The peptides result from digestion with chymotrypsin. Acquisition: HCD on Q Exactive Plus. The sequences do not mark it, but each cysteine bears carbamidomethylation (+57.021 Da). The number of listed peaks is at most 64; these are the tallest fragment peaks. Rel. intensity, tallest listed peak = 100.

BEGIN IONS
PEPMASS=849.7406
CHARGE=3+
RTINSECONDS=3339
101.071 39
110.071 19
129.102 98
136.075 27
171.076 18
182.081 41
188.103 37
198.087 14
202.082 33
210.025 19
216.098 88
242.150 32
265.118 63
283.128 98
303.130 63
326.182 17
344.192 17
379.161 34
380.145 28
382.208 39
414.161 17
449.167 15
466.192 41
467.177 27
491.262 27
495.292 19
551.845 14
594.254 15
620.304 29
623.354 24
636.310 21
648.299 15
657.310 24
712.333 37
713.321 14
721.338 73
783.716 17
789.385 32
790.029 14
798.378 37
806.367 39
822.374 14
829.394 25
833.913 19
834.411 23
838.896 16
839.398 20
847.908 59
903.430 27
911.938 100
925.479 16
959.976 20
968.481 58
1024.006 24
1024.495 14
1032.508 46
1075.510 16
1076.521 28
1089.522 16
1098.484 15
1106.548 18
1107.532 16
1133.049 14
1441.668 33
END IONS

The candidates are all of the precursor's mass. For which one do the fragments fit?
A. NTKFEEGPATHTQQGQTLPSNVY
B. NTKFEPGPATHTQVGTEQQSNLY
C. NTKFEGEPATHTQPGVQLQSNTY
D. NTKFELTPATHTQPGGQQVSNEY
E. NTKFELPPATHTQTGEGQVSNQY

Candidate C. Matched ions (b and y): 12 for A, 7 for B, 18 for C, 5 for D and 5 for E.

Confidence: 99%
Peak labels: 101.071 immonium Q; 110.071 immonium H; 136.075 immonium Y; 182.081 y1; 188.103 a2; 198.087 b2-H2O; 202.082 internal-SN; 216.098 b2; 242.150 internal-QL; 265.118 y2-H2O; 283.128 y2; 303.130 internal-SNT; 326.182 b3-H2O; 344.192 b3; 379.161 y3-H2O; 380.145 y3-NH3; 382.208 internal-QPGV; 466.192 y4-H2O; 467.177 y4-NH3; 491.262 b4; 495.292 internal-PGVQL; 594.254 y5-H2O; 620.304 b5; 623.354 internal-PGVQLQ; 636.310 internal-PATHTQ; 648.299 b12-H2O^2+; 657.310 b12^2+; 712.333 b13-H2O^2+; 721.338 b13^2+; 798.378 b15^2+; 806.367 b7; 838.896 b16-H2O^2+; 839.398 b16-NH3^2+; 847.908 b16^2+; 911.938 b17^2+; 959.976 b18-NH3^2+; 968.481 b18^2+; 1024.006 b19-NH3^2+; 1032.508 b19^2+; 1075.510 b10; 1089.522 y10-NH3; 1106.548 y10; 1133.049 b21^2+; 1441.668 b13